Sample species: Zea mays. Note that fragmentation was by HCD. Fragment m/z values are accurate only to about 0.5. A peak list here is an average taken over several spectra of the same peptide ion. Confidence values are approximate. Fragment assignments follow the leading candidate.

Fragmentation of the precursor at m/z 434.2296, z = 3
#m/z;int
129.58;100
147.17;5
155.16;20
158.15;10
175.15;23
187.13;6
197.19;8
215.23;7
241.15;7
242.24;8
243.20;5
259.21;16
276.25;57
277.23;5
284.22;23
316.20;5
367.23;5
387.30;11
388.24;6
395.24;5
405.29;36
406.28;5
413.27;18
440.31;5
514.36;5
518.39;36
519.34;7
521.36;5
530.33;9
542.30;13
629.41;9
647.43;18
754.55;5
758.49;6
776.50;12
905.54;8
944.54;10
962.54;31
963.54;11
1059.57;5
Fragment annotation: {"y1-NH3": 158.15, "y1": 175.15, "b2": 242.24, "y2-NH3": 259.21, "y2": 276.25, "y3-H2O": 387.30, "y3": 405.29, "y3 isotope": 406.28, "y4": 518.39, "y4 isotope": 519.34, "y9-H2O^2": 521.36, "y9^2": 530.33, "y5-H2O": 629.41, "y5": 647.43, "y6-H2O": 758.49, "y6": 776.50, "y7": 905.54, "y8-H2O": 944.54, "y8": 962.54, "y8 isotope": 963.54, "y9": 1059.57}
Proposed peptide: LKPGEEELETR (99%)
PTMs: none
Chemical formula: C55H93N15O21
Calculated mass: 1299.6670 Da
Bonds covered: 9 of 10
Stretches of unproven order: L1-K2